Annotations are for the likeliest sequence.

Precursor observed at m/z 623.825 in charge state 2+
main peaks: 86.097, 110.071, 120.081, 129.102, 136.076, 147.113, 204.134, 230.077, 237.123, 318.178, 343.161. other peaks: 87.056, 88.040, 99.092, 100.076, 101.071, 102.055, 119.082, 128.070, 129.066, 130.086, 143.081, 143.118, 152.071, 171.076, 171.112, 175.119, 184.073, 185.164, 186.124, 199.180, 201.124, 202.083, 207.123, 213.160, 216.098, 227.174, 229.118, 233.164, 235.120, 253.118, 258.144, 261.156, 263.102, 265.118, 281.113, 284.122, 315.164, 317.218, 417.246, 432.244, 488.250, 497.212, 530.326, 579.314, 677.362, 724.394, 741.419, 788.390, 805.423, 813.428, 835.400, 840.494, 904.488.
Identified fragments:
| m/z | ion |
|---|---|
| 147.113 | y1 |
| 261.156 | y2 |
| 318.178 | y3 |
| 417.246 | y4 |
| 530.326 | y5 |
| 677.362 | y6 |
| 805.423 | y7 |
| 904.488 | y8 |
| 230.077 | b2 |
| 343.161 | b3 |
| 129.102 | y1-H2O |
| 130.086 | y1-NH3 |
| 788.390 | y7-NH3 |
| 840.494 | y8-CH4SO |
| 87.056 | a1 |
| 202.083 | a2 |
| 315.164 | a3 |
| 488.250 | IVQM[Oxidation] internal |
| 86.097 | imm. L/I |
| 88.040 | imm. D |
| 101.071 | imm. Q |
Call: NDIVQM[Oxidation]LVGNK
Estimated probability: 0.99
Competing matches: none found
Elemental formula: C52H91N15O18S; Monoisotopic mass: 1245.6387 Da; Intensity explained: 48%; Taxon: Taeniopygia guttata; Precursor neutral mass: 1245.635 Da; Order taken from the database: N1-D2

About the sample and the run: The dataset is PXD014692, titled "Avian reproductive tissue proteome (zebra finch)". Taxonomy: Taeniopygia guttata. The study characterises the germline-restricted chromosome (GRC) of the zebra finch and tests whether GRC-linked gene paralogs are translated. Testes from seven males and ovaries from two females were analysed by gel-fractionated shotgun proteomics, searching for peptides specific to GRC-linked versus autosomal paralogs. Sample conditions: run type: fraction series; extract: RIPA buffer protein extract, SDS-PAGE in-gel tryptic digest. Proteins were cut into peptides with trypsin. Acquisition: HCD on Q Exactive.